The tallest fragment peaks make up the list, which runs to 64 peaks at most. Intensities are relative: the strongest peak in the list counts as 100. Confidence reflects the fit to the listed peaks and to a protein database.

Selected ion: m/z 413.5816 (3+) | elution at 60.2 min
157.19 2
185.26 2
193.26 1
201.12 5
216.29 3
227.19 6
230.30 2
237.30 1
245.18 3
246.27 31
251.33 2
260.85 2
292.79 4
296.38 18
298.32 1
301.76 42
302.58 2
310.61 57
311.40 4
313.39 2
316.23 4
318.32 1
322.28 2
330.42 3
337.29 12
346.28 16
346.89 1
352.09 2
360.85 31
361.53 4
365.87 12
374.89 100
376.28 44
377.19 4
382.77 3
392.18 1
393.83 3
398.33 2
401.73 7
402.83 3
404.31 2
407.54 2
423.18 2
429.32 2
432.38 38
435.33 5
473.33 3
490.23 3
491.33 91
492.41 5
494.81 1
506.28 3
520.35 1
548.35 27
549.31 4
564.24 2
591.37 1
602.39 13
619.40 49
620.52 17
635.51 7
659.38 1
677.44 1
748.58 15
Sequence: LHALLAEDK[TMT6plex]
How sure: firm
Mods: a TMT 6/10/11-plex tag on K9; Precursor error: -0.3 ppm; Explained intensity: 74%; Order not shown by the fragments: L1-A3
Annotated peaks: 246.27 [y2^2+], 310.61 [b6^2+ or y3^2+], 322.28 [b3], 337.29 [y4-18^2+], 346.28 [y4^2+], 365.87 [b7-18^2+], 374.89 [b7^2+], 376.28 [y1], 377.19 [y1 13C], 432.38 [b8^2+], 435.33 [b4], 473.33 [y2-18], 491.33 [y2], 492.41 [y2 13C], 548.35 [b5], 549.31 [b5 13C], 602.39 [y3-18], 619.40 [b6], 620.52 [b6 13C], 748.58 [b7]

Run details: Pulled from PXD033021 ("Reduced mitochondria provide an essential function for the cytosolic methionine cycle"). The sample was obtained from Paratrimastix pyriformis. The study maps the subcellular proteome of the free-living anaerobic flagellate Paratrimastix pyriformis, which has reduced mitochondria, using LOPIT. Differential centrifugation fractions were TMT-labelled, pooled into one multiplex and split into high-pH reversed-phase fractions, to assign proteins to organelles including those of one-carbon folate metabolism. The protein sample was treated with trypsin for digestion. Data were collected with CID fragmentation on Orbitrap Fusion. Low-resolution MS/MS; allow 0.5 m/z on fragment masses.